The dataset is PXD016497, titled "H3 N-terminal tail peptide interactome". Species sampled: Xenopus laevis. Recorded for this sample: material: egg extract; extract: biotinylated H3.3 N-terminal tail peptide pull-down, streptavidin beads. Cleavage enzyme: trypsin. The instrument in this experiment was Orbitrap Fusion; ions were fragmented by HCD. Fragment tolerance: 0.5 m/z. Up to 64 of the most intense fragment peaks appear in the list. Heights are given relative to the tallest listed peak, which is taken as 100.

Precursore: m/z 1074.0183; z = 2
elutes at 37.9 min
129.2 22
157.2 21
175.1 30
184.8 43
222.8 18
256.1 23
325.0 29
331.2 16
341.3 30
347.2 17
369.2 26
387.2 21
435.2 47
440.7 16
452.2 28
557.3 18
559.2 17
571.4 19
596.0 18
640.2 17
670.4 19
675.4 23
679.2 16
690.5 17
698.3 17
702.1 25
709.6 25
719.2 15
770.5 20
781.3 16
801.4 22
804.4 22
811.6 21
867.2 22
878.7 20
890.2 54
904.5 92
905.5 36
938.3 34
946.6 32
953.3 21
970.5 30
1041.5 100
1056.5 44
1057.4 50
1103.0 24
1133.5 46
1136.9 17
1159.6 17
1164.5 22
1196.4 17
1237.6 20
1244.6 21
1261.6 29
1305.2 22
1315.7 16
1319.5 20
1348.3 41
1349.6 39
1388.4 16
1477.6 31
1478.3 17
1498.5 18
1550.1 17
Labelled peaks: 175.1 = y1, 256.1 = b3, 341.3 = a4, 369.2 = b4, 435.2 = y3, 670.4 = b7, 890.2 = y15++, 904.5 = y7, 905.5 = y7 iso1, 946.6 = y16++, 1133.5 = y9, 1261.6 = y10, 1477.6 = y12
Ranking:
1) AIALSDVESKNDPENEPYR, probability 99%
Monoisotopic mass: 2146.0178 Da
Explained intensity: 29%
Bond coverage: 8 of 18
Taxon: Xenopus laevis